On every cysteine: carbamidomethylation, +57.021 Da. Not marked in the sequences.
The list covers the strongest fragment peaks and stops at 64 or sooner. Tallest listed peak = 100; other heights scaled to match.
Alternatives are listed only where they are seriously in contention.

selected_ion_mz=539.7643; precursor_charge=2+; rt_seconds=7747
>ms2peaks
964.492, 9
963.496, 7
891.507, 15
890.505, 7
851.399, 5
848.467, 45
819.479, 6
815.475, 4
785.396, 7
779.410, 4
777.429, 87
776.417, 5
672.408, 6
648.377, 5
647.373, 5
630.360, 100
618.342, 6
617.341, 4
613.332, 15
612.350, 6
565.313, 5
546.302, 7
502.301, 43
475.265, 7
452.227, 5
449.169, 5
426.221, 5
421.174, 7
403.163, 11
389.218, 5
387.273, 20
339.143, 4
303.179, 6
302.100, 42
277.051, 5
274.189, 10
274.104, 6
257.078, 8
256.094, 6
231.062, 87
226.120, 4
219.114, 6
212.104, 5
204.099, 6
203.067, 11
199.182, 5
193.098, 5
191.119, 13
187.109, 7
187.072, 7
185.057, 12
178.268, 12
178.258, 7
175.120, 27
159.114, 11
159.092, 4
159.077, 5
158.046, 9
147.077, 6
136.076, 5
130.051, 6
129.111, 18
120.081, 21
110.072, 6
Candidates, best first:
1. N[+0.9840]DAFQDLVR, probability 0.98
Elemental formula: C46H71N13O17; Monoisotopic mass: 1077.5091 Da; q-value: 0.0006; From protein: Elongation factor Ts (tsf, Q2K8Y6); Measured neutral mass: 1077.514 Da; Stretches of unproven order: none
Labelled peaks:
Imm-F	120.08
int DA-CO	159.08
y1+	175.12
int DA	187.07
int AF-CO	191.12
a2+	203.07
int AF	219.11
b2+	231.06
a3+	274.10
y2+	274.19
b3+	302.10
y3+	387.27
y6++	389.22
a4+	421.17
b4+	449.17
y4+	502.30
y5-H2O+	612.35
y5-NH3+	613.33
y5+	630.36
y6+	777.43
y7+	848.47
y8+	963.50
y8+ 13C	964.49

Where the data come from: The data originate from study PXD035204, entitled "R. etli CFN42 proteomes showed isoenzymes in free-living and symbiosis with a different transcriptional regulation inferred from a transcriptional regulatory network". The biological material was derived from Rhizobium etli CFN 42. Conditions of this sample: strain: CFN42; material: bacteroids from root nodules; setting: symbiosis with Phaseolus vulgaris; time: 18 days post-inoculation. For digestion, trypsin was used. Mass spectrometer: LTQ. Fragmentation method: HCD.